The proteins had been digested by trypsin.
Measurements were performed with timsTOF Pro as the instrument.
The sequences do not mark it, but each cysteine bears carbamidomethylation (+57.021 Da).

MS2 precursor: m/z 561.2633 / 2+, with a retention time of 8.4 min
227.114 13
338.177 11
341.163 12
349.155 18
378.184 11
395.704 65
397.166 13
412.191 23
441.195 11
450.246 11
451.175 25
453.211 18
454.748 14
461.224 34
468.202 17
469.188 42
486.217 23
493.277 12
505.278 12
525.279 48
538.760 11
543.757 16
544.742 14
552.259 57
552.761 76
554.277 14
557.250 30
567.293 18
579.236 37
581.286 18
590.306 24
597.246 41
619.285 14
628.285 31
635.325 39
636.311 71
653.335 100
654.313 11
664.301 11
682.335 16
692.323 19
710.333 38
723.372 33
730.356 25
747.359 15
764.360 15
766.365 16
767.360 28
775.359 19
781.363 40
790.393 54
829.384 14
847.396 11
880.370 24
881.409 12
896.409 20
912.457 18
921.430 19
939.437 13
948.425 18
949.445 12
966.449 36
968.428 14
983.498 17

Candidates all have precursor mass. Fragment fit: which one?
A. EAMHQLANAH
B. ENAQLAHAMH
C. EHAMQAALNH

A, that is, EAMHQLANAH. Matching the b and y ions to the spectrum gives 14 for A, 2 for B and 5 for C.

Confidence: firm
Peak assignments: 653.335 y6, 552.761 parent-H2O++ isotope, 636.311 y6-NH3, 395.704 y7++, 552.259 parent-H2O++, 790.393 y7, 525.279 y5, 469.188 b4, 597.246 b5, 781.363 b7, 710.333 b6, 579.236 b5-H2O, 966.449 b9, 461.224 y8++, 451.175 b4-H2O, 412.191 y4, 692.323 b6-H2O, 921.430 y8, 948.425 b9-H2O, 468.202 internal-AMHQ, 682.335 a6, 227.114 y2, 397.166 internal-MHQ, 341.163 y3, 441.195 a4, 450.246 internal-HQLA